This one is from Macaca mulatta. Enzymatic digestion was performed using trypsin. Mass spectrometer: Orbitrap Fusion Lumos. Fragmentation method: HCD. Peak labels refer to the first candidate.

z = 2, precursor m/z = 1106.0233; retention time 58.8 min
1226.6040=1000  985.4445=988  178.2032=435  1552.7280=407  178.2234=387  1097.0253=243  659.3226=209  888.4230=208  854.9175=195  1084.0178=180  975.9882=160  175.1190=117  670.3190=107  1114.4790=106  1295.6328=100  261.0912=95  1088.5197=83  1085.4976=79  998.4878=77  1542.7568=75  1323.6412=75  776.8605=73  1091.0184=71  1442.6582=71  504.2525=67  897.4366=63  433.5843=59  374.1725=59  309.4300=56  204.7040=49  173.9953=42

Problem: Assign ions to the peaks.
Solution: 175.1190 -> y1, 261.0912 -> b2, 374.1725 -> b3, 659.3226 -> b5, 670.3190 -> y6, 776.8605 -> y15 2+, 854.9175 -> y16 2+, 897.4366 -> y8, 975.9882 -> y18 2+, 985.4445 -> b9, 998.4878 -> y9, 1097.0253 -> parent-H2O 2+, 1114.4790 -> b10, 1226.6040 -> y11, 1323.6412 -> y12-H2O, 1442.6582 -> b13, 1552.7280 -> y15

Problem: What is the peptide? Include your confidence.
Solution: MELERPGGN[+0.9840]EVTQVGSTSYR
Confidence: very strong, 99%

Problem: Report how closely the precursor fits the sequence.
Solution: Calculated m/z 1106.0210 implies an error of +2.1 ppm.

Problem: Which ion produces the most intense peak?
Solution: For m/z 1226.6040, the assignment is y11: the last 11 residues (EVTQVGSTSYR), charge 1+.